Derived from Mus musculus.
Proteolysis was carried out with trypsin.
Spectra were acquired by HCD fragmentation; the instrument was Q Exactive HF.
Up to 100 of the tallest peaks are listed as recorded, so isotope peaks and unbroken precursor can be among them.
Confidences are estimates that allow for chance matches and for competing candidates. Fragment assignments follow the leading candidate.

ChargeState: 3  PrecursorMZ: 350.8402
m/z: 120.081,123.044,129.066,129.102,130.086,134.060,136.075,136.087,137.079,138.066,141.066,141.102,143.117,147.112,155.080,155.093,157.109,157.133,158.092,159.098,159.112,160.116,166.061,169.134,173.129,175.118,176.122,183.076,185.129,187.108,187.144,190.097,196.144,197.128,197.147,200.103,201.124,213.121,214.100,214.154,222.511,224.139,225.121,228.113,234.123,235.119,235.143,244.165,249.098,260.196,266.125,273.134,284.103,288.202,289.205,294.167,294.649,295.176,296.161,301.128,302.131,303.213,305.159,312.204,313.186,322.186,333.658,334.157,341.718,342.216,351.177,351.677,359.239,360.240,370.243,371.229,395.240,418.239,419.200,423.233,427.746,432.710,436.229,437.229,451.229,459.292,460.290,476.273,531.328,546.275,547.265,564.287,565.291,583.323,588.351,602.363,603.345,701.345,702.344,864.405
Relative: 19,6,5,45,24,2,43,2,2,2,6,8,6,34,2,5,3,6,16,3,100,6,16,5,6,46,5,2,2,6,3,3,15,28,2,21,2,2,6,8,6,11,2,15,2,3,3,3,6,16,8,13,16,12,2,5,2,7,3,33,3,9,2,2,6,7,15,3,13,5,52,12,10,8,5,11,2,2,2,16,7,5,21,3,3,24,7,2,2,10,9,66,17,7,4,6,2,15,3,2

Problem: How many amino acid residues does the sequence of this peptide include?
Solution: It contains 8 residues.

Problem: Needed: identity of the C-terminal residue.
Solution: That is arginine (R).

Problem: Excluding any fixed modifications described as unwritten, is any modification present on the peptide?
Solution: No, none.

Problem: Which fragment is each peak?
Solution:
* 120.081 = imm. F
* 136.075 = imm. Y
* 137.079 = imm. Y 13C
* 157.109 = y1-H2O
* 158.092 = y1-NH3
* 159.098 = y1-NH3 13C
* 159.112 = a2
* 160.116 = a2 13C
* 175.118 = y1
* 176.122 = y1 13C
* 187.108 = b2
* 305.159 = y2-NH3
* 322.186 = y2
* 419.200 = y3-NH3
* 432.710 = y6++
* 436.229 = y3
* 437.229 = y3 13C
* 546.275 = y4-H2O
* 547.265 = y4-NH3
* 564.287 = y4
* 565.291 = y4 13C
* 701.345 = y5
* 702.344 = y5 13C
* 864.405 = y6

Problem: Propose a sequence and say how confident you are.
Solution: SVYHQNFR
How sure: 99%

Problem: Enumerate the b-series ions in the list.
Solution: b2.

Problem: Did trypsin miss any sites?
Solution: Missed cleavages: none.

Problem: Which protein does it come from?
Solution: N-sulfoglucosamine sulfohydrolase (Sgsh, Q9JHK6), residues 378 to 385.

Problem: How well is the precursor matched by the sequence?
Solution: theoretical_mz=350.8420; error=-5.2 ppm.